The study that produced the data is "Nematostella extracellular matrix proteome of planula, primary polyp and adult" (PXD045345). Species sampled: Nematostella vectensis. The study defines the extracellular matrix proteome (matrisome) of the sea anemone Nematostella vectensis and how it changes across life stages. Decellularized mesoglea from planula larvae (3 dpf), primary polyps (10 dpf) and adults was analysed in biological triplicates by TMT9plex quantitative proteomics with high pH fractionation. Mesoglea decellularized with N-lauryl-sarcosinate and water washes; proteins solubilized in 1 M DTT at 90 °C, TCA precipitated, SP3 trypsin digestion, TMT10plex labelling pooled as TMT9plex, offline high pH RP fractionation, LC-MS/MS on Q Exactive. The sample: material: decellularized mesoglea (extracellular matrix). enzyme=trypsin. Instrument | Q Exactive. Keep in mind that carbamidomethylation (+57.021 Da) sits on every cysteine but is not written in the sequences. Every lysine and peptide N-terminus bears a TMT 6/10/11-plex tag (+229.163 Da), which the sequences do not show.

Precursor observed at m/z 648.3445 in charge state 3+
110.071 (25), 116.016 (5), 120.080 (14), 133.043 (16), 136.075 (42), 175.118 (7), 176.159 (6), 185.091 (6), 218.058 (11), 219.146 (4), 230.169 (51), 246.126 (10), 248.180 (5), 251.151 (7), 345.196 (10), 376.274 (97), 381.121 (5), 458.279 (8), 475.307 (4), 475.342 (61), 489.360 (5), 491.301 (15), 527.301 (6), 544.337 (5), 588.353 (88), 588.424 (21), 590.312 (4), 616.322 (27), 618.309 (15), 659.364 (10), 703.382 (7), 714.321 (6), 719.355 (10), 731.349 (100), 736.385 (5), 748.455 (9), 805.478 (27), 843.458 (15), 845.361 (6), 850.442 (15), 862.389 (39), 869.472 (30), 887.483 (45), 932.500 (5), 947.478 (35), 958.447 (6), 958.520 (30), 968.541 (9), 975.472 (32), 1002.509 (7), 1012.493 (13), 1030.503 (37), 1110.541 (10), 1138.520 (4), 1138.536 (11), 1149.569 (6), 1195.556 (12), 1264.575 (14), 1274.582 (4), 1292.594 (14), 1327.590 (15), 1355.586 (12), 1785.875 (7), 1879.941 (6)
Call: RDDDMLYGCIVK (prob. 99%)
Elemental formula: C78[13C]8H141N19[15N]2O25S2
Share of listed intensity explained: 56%
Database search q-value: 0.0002
Source protein: UspA domain-containing protein (NEMVEDRAFT_v1g242155, A7S1B4)
Location: 28-39
Taxon: Nematostella vectensis
Neutral mass: 1942.012 Da
Stretches of unproven order: R1-D2
Fragment matches: 133.043 immonium C(cam), 136.075 immonium Y, 218.058 int GC, 230.169 cleaved tag, 251.151 b2 2+, 376.274 y1, 381.121 int YGC, 475.342 y2, 588.424 y3, 616.322 b3, 714.321 b4-NH3, 731.349 b4, 748.455 y4, 805.478 y5, 845.361 b5-NH3, 862.389 b5, 947.478 a6, 958.447 b6-NH3, 968.541 y6, 975.472 b6, 1110.541 a7, 1138.536 b7, 1195.556 b8, 1327.590 a9, 1355.586 b9